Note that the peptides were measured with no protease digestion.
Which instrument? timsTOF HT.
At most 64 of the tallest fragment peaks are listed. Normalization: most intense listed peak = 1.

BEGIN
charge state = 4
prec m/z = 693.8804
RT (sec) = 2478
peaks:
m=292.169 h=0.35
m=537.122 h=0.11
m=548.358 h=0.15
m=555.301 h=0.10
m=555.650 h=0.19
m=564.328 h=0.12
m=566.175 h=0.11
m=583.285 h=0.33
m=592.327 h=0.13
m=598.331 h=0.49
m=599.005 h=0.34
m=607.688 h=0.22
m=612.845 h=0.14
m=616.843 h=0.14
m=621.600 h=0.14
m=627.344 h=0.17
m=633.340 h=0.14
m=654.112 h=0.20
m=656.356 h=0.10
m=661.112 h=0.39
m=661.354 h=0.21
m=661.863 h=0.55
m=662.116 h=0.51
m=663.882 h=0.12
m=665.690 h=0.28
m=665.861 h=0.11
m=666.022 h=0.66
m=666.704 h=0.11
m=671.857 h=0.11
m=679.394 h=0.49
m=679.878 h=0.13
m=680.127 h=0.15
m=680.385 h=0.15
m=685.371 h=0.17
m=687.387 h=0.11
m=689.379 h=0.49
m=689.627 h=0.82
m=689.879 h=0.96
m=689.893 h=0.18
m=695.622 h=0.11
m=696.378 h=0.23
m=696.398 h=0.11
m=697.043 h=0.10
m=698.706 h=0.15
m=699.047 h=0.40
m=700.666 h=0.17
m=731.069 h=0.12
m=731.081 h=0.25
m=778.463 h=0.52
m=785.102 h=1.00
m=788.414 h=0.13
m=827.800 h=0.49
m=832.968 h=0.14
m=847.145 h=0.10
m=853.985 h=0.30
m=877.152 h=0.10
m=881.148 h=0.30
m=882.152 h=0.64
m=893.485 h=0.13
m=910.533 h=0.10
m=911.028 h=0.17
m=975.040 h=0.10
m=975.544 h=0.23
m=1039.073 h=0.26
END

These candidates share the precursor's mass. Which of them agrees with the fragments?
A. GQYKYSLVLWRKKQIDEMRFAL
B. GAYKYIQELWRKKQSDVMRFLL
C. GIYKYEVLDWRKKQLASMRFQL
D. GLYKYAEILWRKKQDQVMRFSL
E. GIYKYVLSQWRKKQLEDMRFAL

Answer: B (GAYKYIQELWRKKQSDVMRFLL).

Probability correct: 0.99
Labelled peaks: 785.102: y18(3+), 689.879: precursor-17(4+)+i, 689.627: precursor-17(4+), 882.152: y20(3+), 661.863: y20(4+), 778.463: y6, 662.116: y20(4+)+i, 679.394: y5, 598.331: b14(3+), 689.379: precursor-18(4+), 827.800: y19(3+), 583.285: b5, 881.148: b21(3+), 853.985: y13(2+), 665.690: b16(3+), 1039.073: y16(2+), 696.378: b6, 975.544: y15(2+)+i, 555.650: b13(3+), 627.344: b15(3+), 911.028: y14(2+)+i, 548.358: y4, 698.706: b17(3+), 832.968: b13(2+), 893.485: y7, 910.533: y14(2+), 975.040: y15(2+)